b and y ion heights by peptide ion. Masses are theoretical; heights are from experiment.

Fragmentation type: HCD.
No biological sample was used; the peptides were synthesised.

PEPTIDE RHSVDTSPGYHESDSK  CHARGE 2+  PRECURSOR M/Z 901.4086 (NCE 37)
234.14   62.0 = y2
436.20   58.0 = y4
565.25   28.2 = y5
595.29   100.0 = b5
619.29   23.3 = b11++
683.81   22.6 = b12++
696.34   16.4 = b6
702.31   28.9 = y6
727.33   16.6 = b13++
783.37   45.2 = b7
784.84   50.8 = b14++
937.45   46.8 = b9
1019.44   27.2 = y9
1100.51   96.3 = b10

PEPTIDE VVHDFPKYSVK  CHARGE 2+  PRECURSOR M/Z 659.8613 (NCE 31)
147.11   7.9 = y1
199.14   2.6 = b2
246.18   3.7 = y2
333.21   4.9 = y3
336.20   15.5 = b3
451.23   8.0 = b4
492.26   0.6 = y8++
493.76   0.5 = b8++
496.28   5.1 = y4
537.27   0.7 = b9++
560.79   100.0 = y9++
586.81   0.8 = b10++
598.30   8.2 = b5
610.33   16.0 = y10++
624.37   0.6 = y5
695.35   0.6 = b6
721.42   16.8 = y6
823.45   0.9 = b7
868.49   17.7 = y7
983.52   25.1 = y8
1073.54   2.7 = b9
1120.58   12.1 = y9
1172.61   2.5 = b10

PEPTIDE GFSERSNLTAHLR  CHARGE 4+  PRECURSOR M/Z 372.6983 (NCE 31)
175.12   45.1 = y1
205.10   13.0 = b2
213.13   33.7 = y3++
248.65   17.3 = y4++
288.20   34.9 = y2
299.18   9.5 = y5++
355.72   3.7 = y6++
399.55   6.2 = y10+++
425.26   62.6 = y3
428.57   28.4 = y11+++
456.26   1.4 = y8++
496.30   100.0 = y4
534.31   6.1 = y9++
597.35   65.5 = y5
598.83   5.1 = y10++
642.34   4.5 = y11++
710.43   4.0 = y6

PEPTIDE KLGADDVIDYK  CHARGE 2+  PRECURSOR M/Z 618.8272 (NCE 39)
147.11   68.0 = y1
242.19   9.0 = b2
299.21   2.9 = b3
310.18   100.0 = y2
370.24   3.4 = b4
425.20   37.0 = y3
485.27   8.0 = b5
538.29   22.0 = y4
600.30   17.5 = b6
637.36   8.9 = y5
699.37   18.1 = b7
752.38   4.3 = y6
812.45   3.6 = b8
867.41   3.5 = y7
927.48   11.3 = b9
938.45   1.7 = y8
995.47   16.6 = y9
1090.54   0.6 = b10
1108.55   6.5 = y10

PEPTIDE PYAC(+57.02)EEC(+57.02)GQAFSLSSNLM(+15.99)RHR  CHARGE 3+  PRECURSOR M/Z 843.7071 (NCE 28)
175.12   14.2 = y1
261.12   75.6 = b2
312.18   3.6 = y2
332.16   49.2 = b3
492.19   15.2 = b4
508.76   4.6 = y8++
608.81   4.1 = y10++
621.23   11.6 = b5
682.35   6.9 = y11++
717.87   4.0 = y12++
750.28   5.6 = b6
781.90   4.5 = y13++
810.41   21.8 = y14++
890.42   42.5 = y15++
954.94   49.0 = y16++
1019.47   36.4 = y17++
1099.48   69.4 = y18++
1135.00   100.0 = y19++
1216.53   34.7 = y20++